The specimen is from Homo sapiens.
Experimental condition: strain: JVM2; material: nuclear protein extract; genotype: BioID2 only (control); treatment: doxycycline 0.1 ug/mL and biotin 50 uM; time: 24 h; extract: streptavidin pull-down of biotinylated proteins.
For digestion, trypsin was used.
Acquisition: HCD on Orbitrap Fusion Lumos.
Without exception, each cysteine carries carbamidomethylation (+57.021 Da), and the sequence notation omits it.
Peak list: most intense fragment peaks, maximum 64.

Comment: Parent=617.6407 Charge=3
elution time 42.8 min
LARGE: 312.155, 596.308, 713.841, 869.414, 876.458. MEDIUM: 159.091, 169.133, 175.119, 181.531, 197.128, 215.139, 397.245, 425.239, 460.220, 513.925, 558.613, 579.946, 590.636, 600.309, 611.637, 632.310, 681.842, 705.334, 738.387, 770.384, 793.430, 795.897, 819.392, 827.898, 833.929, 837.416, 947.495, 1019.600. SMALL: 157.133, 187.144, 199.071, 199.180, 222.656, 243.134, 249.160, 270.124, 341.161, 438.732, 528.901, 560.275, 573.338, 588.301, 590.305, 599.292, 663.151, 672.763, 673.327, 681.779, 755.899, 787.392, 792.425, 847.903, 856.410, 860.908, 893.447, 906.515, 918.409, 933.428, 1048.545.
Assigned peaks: {"a2": 169.133, "y1": 175.119, "b2": 197.128, "y3^2": 222.656, "b3": 312.155, "a4": 397.245, "b4": 425.239, "y11^3": 513.925, "b5": 588.301, "p-CH4SO^3": 596.308, "y9-CH4SO^2": 600.309, "p-H2O^3": 611.637, "y9^2": 632.310, "y10-CH4SO^2": 681.842, "y10-NH3^2": 705.334, "y10^2": 713.841, "y11-CH4SO^2": 738.387, "y11^2": 770.384, "y12-CH4SO^2": 795.897, "y12^2": 827.898, "y13^2": 856.410}
Proposed peptides:
1) (+26.02)-LGDLYEEEM(+15.99)RELRR [highly likely]
PTMs: an acetaldehyde adduct on the N-terminus and oxidation on M9 | Monoisotopic mass: 1849.8992 Da | Precursor error: +0.6 ppm | Matched intensity: 51% | Source protein: Vimentin (VIM, P08670) | Stretches of unproven order: E6-E11, L12-R13